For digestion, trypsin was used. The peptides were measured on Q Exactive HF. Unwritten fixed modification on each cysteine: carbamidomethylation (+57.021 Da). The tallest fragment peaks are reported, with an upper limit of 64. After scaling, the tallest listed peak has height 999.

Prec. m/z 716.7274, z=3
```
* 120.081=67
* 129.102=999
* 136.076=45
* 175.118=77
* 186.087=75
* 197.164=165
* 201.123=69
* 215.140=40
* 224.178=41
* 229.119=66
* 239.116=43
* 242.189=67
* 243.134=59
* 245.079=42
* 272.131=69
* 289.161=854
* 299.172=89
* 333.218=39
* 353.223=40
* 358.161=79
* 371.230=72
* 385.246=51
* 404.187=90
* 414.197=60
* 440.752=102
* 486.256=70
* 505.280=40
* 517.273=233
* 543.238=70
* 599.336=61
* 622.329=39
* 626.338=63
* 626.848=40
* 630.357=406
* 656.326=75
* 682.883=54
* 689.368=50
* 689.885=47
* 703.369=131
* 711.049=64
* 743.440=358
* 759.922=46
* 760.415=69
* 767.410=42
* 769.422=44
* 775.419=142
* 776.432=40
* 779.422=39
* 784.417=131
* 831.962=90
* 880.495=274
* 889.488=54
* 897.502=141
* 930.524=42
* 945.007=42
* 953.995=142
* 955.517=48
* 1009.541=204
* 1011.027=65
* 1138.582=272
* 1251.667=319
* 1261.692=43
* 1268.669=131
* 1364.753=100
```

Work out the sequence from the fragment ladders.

Precursor m/z 716.7274, charge 3+, neutral mass 2147.160 Da.

Series: y; read from: C-terminus; start: water plus a proton (19.018):
y1 175.118: +156.100 = R
y2 289.161: +114.043 = N
y3 404.187: +115.026 = D
y4 517.273: +113.086 = L/I
y5 630.357: +113.084 = L/I
y6 743.440: +113.083 = L/I
y7 880.495: +137.055 = H
y8 1009.541: +129.046 = E
y9 1138.582: +129.041 = E
y10 1251.667: +113.085 = L/I
y11 1364.753: +113.086 = L/I
Step from the final y ion to the whole peptide (MH+): 783.41 = unidentified residues

b ladder, read from the N-terminal end, beginning with a proton (1.007):
b2 242.189: +241.182 = a gap that may be K + L/I (this step gives no order)
b3 371.230: +129.041 = E
b4 486.256: +115.026 = D
b5 599.336: +113.080 = L/I
b7 784.417: +185.081 = a gap that may be A + N, or G + Q (this step gives no order)
b8 897.502: +113.085 = L/I
b 1268.669: +371.167 = unidentified residues

Result: (241.182 Da)EDL(185.081 Da)LLEEHLLLDNR, incomplete where a mass is shown. L stands for leucine or isoleucine, which have the same mass.

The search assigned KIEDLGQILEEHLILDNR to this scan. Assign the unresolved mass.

241.182 = KI (calculated 241.179)
185.081 = GQ (calculated 185.080)
Total: 2147.159 Da calculated, 2147.160 Da from the precursor.

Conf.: 0.99
Peak annotations: 289.161 y2, 630.357 y5, 743.440 y6, 1251.667 y10, 880.495 y7, 1138.582 y9, 517.273 y4, 1009.541 y8, 953.995 y16 2+, 775.419 y13 2+, 897.502 b8, 784.417 b7, 1268.669 b11, 703.369 b12 2+, 440.752 y7 2+, 1364.753 y11, 404.187 y3, 831.962 y14 2+, 299.172 internal LGQ, 358.161 internal IED, 175.118 y1, 186.087 internal GQ, 371.230 b3, 486.256 b4, 201.123 internal DL-CO, 272.131 y2-NH3, 242.189 b2, 229.119 internal DL, 711.049 precursor-NH3 3+, 626.338 y10 2+, 599.336 b5, 414.197 internal DLGQ, 243.134 internal IE, 682.883 y11 2+, 245.079 internal ED, 224.178 b2-H2O, 505.280 y8 2+, 215.140 internal IE-CO